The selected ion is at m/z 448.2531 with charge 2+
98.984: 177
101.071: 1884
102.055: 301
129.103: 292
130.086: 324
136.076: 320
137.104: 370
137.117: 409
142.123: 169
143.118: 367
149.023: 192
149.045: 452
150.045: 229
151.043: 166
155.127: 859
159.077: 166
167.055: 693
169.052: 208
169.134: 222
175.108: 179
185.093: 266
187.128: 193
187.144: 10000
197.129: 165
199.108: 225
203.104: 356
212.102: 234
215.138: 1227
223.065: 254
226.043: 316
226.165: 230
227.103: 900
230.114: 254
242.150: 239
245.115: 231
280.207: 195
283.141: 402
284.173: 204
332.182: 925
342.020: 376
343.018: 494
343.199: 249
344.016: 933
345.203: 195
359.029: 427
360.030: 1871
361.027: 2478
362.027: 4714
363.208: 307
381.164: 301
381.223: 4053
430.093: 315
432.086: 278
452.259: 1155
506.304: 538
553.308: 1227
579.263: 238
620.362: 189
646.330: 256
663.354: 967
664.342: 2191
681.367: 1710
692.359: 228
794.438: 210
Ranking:
- TLQTAPEK(+8) (99%)
PTMs: a heavy SILAC label on K8 | Monoisotopic mass: 894.4902 Da | Backbone bonds with an ion: 6 of 7 | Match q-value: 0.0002 | Protein match: Nucleolar complex protein 3 homolog (NOC3L, Q8WTT2) | Protein's organism: Homo sapiens | Observed mass: 894.492 Da | Residues whose order the peaks leave open: T1-L2
Fragment ions:
Imm-Q: 101.071
Imm-E: 102.055
y1-H2O: 137.117
y1: 155.127
a2: 187.144
b2-H2O: 197.129
PE-CO internal: 199.108
QT-H2O internal: 212.102
b2: 215.138
PE internal: 227.103
QT internal: 230.114
LQ internal: 242.150
y2: 284.173
y6-H2O^2+: 332.182
b3: 343.199
y3-H2O: 363.208
y3: 381.223
y4: 452.259
y5: 553.308
y6-H2O: 663.354
y6-NH3: 664.342
y6: 681.367

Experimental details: The material is from Homo sapiens. Sample conditions: strain: HAP1; material: cells; dose: 5 µM; time: 4 hours; extract: diGly (ubiquitin remnant) peptide enrichment. Digest: trypsin. Which instrument and fragmentation? Q Exactive Plus and HCD.